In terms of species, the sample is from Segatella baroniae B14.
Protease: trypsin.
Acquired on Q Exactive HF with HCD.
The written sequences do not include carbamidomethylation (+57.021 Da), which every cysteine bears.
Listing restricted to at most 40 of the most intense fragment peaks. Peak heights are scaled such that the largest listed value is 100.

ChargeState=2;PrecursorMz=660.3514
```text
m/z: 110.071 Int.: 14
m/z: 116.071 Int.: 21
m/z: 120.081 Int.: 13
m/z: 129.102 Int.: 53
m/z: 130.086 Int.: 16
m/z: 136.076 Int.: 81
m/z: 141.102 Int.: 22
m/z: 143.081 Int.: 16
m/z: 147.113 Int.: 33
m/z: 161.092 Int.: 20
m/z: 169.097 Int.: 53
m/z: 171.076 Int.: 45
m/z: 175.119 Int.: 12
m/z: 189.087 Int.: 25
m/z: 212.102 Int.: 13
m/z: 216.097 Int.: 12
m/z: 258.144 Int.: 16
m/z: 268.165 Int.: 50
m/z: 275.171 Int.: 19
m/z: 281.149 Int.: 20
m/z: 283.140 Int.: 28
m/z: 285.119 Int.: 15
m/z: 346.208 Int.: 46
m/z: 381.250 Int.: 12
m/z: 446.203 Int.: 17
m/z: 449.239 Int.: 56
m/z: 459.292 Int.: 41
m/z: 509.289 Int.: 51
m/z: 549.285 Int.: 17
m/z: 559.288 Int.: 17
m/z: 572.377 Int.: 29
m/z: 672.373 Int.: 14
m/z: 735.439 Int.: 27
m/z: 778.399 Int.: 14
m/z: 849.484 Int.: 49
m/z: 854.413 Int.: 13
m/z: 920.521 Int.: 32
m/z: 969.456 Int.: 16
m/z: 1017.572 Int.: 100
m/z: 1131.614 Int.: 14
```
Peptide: STNPANYLLAQK
Match probability: 99%
Modifications: none | Calculated mass: 1318.6881 Da | Protein: Protein QmcA (PBR_2480, D8DZC0) | Residues: 266-277 | Organism: Segatella baroniae
Peak labels: 129.102 is y1-18; 130.086 is y1-17; 136.076 is immonium Y; 141.102 is internal-PA-28; 147.113 is y1; 161.092 is a2; 169.097 is internal-PA; 171.076 is b2-18; 189.087 is b2; 212.102 is internal-NP; 216.097 is internal-TN; 258.144 is y2-17; 275.171 is y2; 283.140 is internal-NPA; 285.119 is b3-18; 346.208 is y3; 446.203 is internal-PANY; 459.292 is y4; 509.289 is y9(2+); 559.288 is internal-PANYL; 572.377 is y5; 672.373 is internal-PANYLL; 735.439 is y6; 849.484 is y7; 920.521 is y8; 1017.572 is y9; 1131.614 is y10